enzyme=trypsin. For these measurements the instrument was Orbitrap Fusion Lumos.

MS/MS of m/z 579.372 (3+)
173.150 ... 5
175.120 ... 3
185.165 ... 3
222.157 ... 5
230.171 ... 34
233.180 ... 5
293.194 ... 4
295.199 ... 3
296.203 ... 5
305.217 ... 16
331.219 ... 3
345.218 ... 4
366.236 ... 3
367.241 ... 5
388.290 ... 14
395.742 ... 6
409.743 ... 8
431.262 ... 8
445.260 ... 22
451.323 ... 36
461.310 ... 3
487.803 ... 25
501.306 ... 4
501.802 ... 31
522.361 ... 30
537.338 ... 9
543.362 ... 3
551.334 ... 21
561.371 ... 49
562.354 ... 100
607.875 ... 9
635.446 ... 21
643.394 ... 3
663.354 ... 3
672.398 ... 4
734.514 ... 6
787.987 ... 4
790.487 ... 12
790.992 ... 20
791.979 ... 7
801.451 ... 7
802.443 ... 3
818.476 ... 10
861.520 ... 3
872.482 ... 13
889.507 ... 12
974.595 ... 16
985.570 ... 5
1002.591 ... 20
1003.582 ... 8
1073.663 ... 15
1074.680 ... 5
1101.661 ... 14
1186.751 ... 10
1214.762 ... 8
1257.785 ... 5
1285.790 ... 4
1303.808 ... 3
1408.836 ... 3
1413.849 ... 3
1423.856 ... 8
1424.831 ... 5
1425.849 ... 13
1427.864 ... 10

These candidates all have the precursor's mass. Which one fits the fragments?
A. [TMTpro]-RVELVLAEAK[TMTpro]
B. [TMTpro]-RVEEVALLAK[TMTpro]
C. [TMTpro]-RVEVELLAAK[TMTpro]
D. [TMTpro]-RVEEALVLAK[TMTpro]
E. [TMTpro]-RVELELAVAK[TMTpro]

D, which is [TMTpro]-RVEEALVLAK[TMTpro]. b and y ions matched: 9 for A, 13 for B, 8 for C, 18 for D and 8 for E.

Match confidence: 0.99
Assignments: tag ion at 305.217, b3(2+) at 345.218, b4(2+) at 409.743, b5(2+) at 445.260, y1 at 451.323, b1 at 461.310, b6(2+) at 501.802, y2 at 522.361, b2-NH3 at 543.362, b7(2+) at 551.334, b8(2+) at 607.875, y3 at 635.446, b9(2+) at 643.394, b3-NH3 at 672.398, y4 at 734.514, b4-NH3 at 801.451, b4 at 818.476, a5 at 861.520, b5-NH3 at 872.482, b5 at 889.507, a6 at 974.595, b6-NH3 at 985.570, b6 at 1002.591, a7 at 1073.663, b7 at 1101.661, a8 at 1186.751, b8 at 1214.762, y9-H2O at 1257.785, b9 at 1285.790